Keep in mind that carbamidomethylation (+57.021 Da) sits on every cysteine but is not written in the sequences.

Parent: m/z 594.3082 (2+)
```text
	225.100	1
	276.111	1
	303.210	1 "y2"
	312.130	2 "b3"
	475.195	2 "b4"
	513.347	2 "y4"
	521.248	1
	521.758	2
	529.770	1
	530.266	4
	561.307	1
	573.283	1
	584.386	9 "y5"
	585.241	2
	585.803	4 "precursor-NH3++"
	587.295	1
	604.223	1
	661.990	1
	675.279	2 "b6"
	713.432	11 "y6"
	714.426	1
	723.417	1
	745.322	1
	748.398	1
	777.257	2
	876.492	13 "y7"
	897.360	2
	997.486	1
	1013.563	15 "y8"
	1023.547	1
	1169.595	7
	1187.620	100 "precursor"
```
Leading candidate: SSHYEAPIRK (99%)
Mods: none
Calculated monoisotopic mass: 1186.6095 Da
Backbone bonds with an ion: 6 of 9
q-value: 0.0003
Observed mass: 1186.602 Da

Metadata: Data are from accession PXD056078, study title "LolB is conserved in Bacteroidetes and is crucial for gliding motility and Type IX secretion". The biological material was derived from Flavobacterium johnsoniae. Digested with trypsin. Data were collected on timsTOF Pro.